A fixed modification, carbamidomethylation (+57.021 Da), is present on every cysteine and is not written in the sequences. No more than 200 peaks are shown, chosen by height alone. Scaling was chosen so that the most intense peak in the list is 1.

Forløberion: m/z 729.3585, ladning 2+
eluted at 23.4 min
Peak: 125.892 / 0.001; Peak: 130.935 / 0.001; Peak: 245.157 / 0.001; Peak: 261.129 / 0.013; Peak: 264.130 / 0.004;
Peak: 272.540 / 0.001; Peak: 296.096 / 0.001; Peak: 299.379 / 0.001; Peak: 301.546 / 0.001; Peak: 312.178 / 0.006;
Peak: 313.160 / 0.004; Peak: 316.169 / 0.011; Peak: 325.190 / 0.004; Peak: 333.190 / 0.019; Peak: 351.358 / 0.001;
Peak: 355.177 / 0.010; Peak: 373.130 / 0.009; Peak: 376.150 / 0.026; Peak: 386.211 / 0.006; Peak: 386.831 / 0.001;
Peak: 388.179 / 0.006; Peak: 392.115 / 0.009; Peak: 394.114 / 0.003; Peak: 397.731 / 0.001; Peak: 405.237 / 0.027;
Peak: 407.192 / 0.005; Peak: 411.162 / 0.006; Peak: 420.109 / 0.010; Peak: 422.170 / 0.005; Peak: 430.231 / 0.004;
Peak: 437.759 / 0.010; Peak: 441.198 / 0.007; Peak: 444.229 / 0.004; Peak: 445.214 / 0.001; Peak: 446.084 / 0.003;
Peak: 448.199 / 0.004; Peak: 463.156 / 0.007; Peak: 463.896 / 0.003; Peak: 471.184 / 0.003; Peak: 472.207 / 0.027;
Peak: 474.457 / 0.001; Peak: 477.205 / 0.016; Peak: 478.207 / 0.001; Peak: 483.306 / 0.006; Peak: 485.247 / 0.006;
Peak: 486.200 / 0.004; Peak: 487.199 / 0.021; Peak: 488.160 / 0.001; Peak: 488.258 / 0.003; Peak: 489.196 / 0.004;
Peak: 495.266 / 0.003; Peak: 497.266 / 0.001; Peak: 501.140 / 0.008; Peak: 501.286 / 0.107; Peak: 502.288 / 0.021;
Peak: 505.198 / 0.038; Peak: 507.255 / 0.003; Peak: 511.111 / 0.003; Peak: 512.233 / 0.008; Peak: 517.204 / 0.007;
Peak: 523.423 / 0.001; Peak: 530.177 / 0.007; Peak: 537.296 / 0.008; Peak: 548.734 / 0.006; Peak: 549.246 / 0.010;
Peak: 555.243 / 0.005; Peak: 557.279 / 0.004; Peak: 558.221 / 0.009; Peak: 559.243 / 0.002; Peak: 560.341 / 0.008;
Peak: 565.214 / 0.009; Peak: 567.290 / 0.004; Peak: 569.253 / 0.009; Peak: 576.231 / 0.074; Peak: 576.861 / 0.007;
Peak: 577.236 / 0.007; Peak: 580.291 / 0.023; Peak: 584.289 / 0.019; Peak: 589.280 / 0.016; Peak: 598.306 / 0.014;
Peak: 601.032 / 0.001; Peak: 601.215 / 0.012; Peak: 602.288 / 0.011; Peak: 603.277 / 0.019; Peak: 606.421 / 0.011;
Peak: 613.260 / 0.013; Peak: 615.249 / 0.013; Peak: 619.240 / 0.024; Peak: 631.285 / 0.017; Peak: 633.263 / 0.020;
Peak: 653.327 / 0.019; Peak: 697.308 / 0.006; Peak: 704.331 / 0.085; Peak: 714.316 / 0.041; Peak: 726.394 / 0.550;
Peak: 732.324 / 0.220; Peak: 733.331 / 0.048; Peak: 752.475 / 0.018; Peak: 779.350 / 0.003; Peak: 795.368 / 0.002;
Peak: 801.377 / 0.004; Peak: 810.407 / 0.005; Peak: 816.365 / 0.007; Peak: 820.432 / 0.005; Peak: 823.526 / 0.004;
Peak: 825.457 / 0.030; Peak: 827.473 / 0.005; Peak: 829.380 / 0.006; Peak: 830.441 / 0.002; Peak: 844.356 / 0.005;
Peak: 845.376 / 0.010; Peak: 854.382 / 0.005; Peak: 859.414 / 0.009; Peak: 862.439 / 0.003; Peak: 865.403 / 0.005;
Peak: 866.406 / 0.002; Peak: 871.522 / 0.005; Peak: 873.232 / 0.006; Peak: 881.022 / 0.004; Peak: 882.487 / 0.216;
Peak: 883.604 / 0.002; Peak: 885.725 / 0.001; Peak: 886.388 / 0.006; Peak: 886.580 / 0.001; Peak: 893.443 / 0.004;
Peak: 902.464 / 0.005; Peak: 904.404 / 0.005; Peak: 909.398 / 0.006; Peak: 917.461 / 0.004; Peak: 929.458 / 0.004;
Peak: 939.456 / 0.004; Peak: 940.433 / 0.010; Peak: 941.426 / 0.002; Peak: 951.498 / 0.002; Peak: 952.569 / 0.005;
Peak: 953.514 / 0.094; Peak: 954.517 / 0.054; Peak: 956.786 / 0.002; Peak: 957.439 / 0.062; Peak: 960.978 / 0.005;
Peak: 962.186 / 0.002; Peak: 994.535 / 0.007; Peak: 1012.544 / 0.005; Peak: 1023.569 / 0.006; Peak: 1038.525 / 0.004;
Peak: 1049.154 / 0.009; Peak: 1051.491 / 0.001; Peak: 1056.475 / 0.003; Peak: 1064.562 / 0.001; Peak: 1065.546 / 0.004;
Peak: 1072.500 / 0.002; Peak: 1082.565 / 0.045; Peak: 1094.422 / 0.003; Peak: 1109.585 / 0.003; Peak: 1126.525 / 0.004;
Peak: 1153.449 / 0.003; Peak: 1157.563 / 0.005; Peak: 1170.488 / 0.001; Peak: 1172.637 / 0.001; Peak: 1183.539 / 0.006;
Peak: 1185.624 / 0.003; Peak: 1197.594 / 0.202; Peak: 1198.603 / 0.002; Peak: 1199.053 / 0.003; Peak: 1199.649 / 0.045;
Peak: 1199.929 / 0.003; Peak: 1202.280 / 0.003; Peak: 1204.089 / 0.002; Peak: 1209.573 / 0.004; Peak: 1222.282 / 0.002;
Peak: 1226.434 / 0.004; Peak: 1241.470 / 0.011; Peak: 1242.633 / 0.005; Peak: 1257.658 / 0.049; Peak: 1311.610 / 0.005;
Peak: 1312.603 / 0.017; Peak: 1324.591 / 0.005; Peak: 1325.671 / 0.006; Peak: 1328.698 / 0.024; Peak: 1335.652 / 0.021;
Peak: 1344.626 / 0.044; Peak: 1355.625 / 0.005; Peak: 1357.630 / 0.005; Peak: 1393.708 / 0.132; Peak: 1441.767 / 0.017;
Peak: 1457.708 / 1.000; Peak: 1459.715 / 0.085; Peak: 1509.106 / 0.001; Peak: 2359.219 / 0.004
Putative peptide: LM[Oxidation]DEAGVPQPAWK
Match confidence: almost certain, 99%
PTMs: oxidation on M2; Theoretical neutral mass: 1456.7021 Da; Precursor error: +0.3 ppm; Share of listed intensity explained: 73%; Neutral mass: 1456.702 Da
Fragment annotation: 1457.71 is p, 726.39 is y6, 732.32 is b7, 882.49 is y8, 1197.59 is y11, 501.29 is y4, 953.51 is y9, 704.33 is a7, 576.23 is b5, 957.44 is b9, 954.52 is y9+i, 733.33 is b7+i, 1082.57 is y10, 1344.63 is y12, 714.32 is b7-H2O, 505.20 is b4, 825.46 is y7, 376.15 is b3, 580.29 is internal PQPAW, 502.29 is y4+i, 633.26 is b6, 333.19 is y2, 477.21 is a4, 615.25 is b6-H2O, 261.13 is b2, 316.17 is y2-NH3, 355.18 is internal PAW, 569.25 is b6-CH4SO, 558.22 is b5-H2O, 392.12 is internal M[Oxidation]DE, 512.23 is b5-CH4SO, 441.20 is b4-CH4SO, 577.24 is b5+i, 829.38 is b8, 1311.61 is b12, 325.19 is internal VPQ, 1065.55 is y10-NH3, 893.44 is b9-CH4SO, 801.38 is a8, 1198.60 is y11+i, 478.21 is a4+i, 1064.56 is y10-H2O

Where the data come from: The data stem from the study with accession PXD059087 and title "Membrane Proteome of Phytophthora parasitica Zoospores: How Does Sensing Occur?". Species: Phytophthora nicotianae. The sample: material: zoospore cell body membrane fraction; time: zoospore stage; medium: V8 liquid medium, then 2% water agar for 7 days, zoospores released in water; extract: membrane-enriched (Mem-PER), SDS-PAGE gel band in-gel tryptic digest. Digestion of the proteins employed trypsin. Data were collected on timsTOF Pro.